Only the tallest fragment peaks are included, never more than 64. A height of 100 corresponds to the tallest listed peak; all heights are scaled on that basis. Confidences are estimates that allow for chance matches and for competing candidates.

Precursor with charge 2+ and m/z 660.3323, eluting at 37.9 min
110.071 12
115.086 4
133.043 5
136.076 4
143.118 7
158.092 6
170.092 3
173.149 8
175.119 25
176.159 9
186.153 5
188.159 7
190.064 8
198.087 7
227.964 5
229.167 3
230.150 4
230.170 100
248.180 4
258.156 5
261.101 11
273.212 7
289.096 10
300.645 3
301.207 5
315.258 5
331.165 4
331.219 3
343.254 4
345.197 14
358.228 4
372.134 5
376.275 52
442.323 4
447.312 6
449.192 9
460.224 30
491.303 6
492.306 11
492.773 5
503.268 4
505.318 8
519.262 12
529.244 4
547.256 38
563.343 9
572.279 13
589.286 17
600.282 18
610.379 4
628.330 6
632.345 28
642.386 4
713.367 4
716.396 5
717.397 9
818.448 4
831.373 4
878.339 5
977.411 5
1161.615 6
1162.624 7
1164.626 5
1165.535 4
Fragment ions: [(175.119, "y1"), (449.192, "y3"), (878.339, "y8"), (977.411, "y9"), (343.254, "b1"), (442.323, "b2"), (158.092, "y1-NH3"), (315.258, "a1"), (133.043, "imm C(cam)"), (230.170, "tag ion")]
Interpretation: [TMT6plex]-LVAGEGDNC[Carbamidomethyl]R
P(correct): 0.90
Modifications: a TMT 6/10/11-plex tag on the N-terminus and carbamidomethylation on C9
Chemical formula: C50[13C]4H91N16[15N]O19S
Precursor error: -0.1 ppm
Intensity explained: 26%
Protein match: RE22242p (serp, Q86P23)
Protein positions: 59-68
Taxon: Drosophila melanogaster
Precursor neutral mass: 1318.650 Da

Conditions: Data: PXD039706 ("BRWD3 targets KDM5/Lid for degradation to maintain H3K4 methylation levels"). The sample comes from Drosophila melanogaster. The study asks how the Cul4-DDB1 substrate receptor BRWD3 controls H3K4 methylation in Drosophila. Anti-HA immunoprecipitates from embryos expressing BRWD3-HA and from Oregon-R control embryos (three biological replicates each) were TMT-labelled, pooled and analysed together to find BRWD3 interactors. Sample conditions: material: embryos; time: 18-24 h after egg laying; extract: anti-HA immunoprecipitation; mixed conditions: BRWD3-HA IP and Oregon-R control IP, 3 replicates each. enzyme=trypsin. Setup: Orbitrap Fusion, HCD.